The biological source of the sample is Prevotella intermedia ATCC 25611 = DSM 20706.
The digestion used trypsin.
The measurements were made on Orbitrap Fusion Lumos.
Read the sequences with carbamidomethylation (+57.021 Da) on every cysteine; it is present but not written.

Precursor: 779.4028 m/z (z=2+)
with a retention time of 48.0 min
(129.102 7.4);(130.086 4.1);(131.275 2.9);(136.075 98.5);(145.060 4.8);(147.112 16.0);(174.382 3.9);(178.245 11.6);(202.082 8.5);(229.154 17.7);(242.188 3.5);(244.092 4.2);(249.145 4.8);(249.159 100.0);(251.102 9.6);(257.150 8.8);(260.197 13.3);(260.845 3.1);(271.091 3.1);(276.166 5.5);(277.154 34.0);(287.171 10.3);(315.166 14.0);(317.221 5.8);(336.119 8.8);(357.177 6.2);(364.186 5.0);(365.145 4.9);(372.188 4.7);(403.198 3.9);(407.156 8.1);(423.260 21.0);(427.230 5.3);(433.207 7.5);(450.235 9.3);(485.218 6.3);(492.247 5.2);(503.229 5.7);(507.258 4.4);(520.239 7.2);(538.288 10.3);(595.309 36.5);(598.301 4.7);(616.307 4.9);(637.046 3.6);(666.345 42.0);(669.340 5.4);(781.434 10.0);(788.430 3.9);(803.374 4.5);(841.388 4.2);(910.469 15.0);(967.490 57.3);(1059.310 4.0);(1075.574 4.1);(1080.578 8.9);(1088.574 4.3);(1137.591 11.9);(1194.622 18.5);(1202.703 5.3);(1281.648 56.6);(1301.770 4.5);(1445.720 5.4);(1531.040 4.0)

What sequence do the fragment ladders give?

Neutral mass 1556.791 Da (precursor m/z 779.4028, 2+).

y series | from C-terminus | start H2O + H+ (19.018):
y1 147.112: +128.094 = K
y2 260.197: +113.085 = L/I
y3 423.260: +163.063 = Y
y4 538.288: +115.028 = D
y5 595.309: +57.021 = G
y6 666.345: +71.036 = A
y8 910.469: +244.124 = tentatively F + P, or L/I + M, order unknown
y9 967.490: +57.021 = G
y10 1080.578: +113.088 = L/I
y11 1137.591: +57.013 = G
y12 1194.622: +57.031 = G
y13 1281.648: +87.026 = S
Last y ion to MH+: 276.15 = tentatively L/I + Y, order unknown

b series, read from the N-terminus, starting from a proton (1.007):
b2 277.154: +276.147 = tentatively L/I + Y, order unknown
b3 364.186: +87.032 = S

Sequence with mass gaps: <276.147>SGGLG<244.124>AGDYLK. L stands for leucine or isoleucine, which have the same mass.

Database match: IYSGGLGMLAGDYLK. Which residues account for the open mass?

IY weighs 276.147, for the gap of 276.147.
ML weighs 244.125, for the gap of 244.124.
Calculated mass 1556.791 Da; observed 1556.791 Da.

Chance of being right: 0.99
Peak labels: 147.112 = y1, 260.197 = y2, 423.260 = y3, 538.288 = y4, 595.309 = y5, 666.345 = y6, 910.469 = y8, 967.490 = y9, 1080.578 = y10, 1137.591 = y11, 1194.622 = y12, 1281.648 = y13, 277.154 = b2, 364.186 = b3, 129.102 = y1-H2O, 130.086 = y1-NH3, 242.188 = y2-H2O, 403.198 = b4-H2O, 249.159 = a2, 145.060 = internal-SG, 202.082 = internal-SGG, 244.092 = internal-AGD, 251.102 = internal-YS, 315.166 = internal-SGGL, 336.119 = internal-GDY, 357.177 = internal-LAGD, 365.145 = internal-YSGG, 407.156 = internal-AGDY, 136.075 = imm. Y